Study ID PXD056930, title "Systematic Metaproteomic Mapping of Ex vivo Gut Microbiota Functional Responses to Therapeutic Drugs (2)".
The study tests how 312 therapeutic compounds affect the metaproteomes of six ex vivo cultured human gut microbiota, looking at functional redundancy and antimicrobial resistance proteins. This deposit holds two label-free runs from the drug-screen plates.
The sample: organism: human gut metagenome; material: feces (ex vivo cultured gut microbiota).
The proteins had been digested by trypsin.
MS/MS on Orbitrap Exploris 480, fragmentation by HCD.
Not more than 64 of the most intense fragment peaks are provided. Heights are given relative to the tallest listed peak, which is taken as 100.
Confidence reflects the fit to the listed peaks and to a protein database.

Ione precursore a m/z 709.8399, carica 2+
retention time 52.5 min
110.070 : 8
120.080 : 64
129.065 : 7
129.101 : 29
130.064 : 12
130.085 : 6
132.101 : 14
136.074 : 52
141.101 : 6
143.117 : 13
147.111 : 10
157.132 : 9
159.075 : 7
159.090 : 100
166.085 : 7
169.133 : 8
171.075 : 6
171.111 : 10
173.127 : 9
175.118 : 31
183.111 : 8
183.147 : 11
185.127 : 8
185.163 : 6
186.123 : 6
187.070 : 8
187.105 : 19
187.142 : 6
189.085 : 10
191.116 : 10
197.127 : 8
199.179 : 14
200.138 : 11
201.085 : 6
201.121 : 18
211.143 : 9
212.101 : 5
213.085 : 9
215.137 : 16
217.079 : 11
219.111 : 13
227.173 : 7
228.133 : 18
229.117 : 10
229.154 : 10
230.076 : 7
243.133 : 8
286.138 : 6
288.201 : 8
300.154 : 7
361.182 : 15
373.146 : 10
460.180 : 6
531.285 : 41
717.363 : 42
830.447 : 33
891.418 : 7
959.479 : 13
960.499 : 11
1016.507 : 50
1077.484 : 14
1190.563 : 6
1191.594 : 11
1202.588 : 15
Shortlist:
#1 TDWGELWGIADR: 99%
Calculated mass: 1417.6626 Da; Error: +1.8 ppm; Explained intensity: 38%; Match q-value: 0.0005; Order not shown by the fragments: T1-D2, G8-I9, A10-D11
Marked peaks: 159.090 immonium W; 175.118 y1; 189.085 a2; 217.079 b2; 300.154 GEL internal; 361.182 y3; 373.146 WGE internal; 460.180 b4; 531.285 y5; 717.363 y6; 830.447 y7; 1016.507 y9; 1202.588 y10